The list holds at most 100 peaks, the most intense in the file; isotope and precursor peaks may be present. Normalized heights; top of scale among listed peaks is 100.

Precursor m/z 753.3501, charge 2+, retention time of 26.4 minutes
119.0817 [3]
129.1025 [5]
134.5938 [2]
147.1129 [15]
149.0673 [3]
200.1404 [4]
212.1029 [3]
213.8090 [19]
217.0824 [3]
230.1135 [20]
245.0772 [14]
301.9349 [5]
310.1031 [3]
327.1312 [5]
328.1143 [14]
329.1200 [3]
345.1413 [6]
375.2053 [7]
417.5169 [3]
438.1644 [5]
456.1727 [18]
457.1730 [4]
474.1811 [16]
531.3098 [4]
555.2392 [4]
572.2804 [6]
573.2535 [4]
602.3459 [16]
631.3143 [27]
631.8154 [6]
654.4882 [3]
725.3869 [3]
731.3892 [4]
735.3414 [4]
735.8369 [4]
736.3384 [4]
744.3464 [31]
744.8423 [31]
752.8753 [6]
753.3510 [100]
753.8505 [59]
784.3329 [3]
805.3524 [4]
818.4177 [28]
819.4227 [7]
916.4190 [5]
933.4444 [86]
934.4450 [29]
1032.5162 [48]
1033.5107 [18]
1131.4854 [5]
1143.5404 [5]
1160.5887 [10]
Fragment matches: y1 = 147.1129, y3 = 375.2053, y4 = 531.3098, y5 = 602.3459, y6 = 731.3892, y7 = 818.4177, y8 = 933.4444, y9 = 1032.5162, y10 = 1160.5887, y11(2+) = 631.3143, b2 = 245.0772, b4 = 474.1811, b5 = 573.2535, b10 = 1131.4854, y1-H2O = 129.1025, y8-NH3 = 916.4190, y10-NH3 = 1143.5404, y10-NH3(2+) = 572.2804, b3-H2O = 328.1143, b4-H2O = 456.1727, b5-H2O = 555.2392, a2 = 217.0824, p-H2O(2+) = 744.3464, p(2+) = 753.3510, int. TQ-H2O = 212.1029, int. TQ = 230.1135, int. DTQ-H2O = 327.1312, int. DTQ = 345.1413, b3-H2O M+1 = 329.1200, b4-H2O M+1 = 457.1730, y11(2+) M+1 = 631.8154, p-H2O(2+) M+1 = 744.8423, p(2+) M+1 = 753.8505, y7 M+1 = 819.4227, y8 M+1 = 934.4450, y9 M+1 = 1033.5107
Possible peptides:
- EDTQVDSEARPMK, high, 99%
Mods: none; Chemical formula: C60H100N18O25S; Precursor error: +1.9 ppm; Backbone bonds with an ion: 10 of 12; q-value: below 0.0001; Source protein: Neural cell adhesion molecule L1 (L1cam, P11627); Location: 1160-1172; Organism: Mus musculus; Observed mass: 1504.686 Da

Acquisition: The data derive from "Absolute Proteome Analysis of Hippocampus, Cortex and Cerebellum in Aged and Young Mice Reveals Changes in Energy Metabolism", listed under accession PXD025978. The analysed material came from Mus musculus. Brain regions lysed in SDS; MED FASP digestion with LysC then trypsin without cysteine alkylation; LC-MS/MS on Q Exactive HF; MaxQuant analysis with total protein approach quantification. Sample conditions: strain: C57BL/10J; extract: SDS lysate, MED FASP LysC and trypsin digest. Cleaved with trypsin. How were the spectra acquired? On Q Exactive HF, using HCD.